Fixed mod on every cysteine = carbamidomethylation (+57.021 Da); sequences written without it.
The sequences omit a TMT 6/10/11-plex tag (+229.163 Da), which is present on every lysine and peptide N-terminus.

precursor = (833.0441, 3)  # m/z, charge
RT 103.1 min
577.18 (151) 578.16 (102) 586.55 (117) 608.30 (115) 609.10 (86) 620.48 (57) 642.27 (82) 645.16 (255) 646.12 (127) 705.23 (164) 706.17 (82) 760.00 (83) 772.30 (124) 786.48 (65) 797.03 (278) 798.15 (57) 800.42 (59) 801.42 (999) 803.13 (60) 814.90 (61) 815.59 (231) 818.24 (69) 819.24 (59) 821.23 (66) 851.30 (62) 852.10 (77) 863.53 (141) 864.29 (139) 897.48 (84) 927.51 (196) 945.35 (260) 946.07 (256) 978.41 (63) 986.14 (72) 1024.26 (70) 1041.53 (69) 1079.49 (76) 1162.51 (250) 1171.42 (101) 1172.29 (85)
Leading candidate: ESAQPENWSCTCIQCELR 0.90
Molecular formula: C99[13C]4H162N29[15N]O36S3; Calculated mass: 2496.1035 Da; Precursor mass error: +2.8 ppm; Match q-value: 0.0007; Protein match: G-protein coupled receptor-associated sorting protein 2 (Gprasp2, Q8BUY8); Position in protein: 565-582
Identified fragments:
m/z 577.18: y4
m/z 645.16: b4
m/z 646.12: b4 13C
m/z 705.23: y5
m/z 706.17: y5 13C
m/z 800.42: y6-H2O
m/z 801.42: y6-NH3
m/z 818.24: y6
m/z 978.41: y7
m/z 1079.49: y8
m/z 1171.42: b8
m/z 1172.29: b8 13C

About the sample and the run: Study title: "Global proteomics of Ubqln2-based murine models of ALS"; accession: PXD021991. The study covers Homo sapiens and Mus musculus. Conditions of this sample: material: hippocampus; tmt channels: Ubqln2 knockout and wild type littermates mixed; method: TMT10-plex SPS-MS3, Orbitrap Fusion; fraction: 8. Digestion was done with trypsin. Fragmentation used: CID. MS2 resolution: low (0.5 m/z tolerance).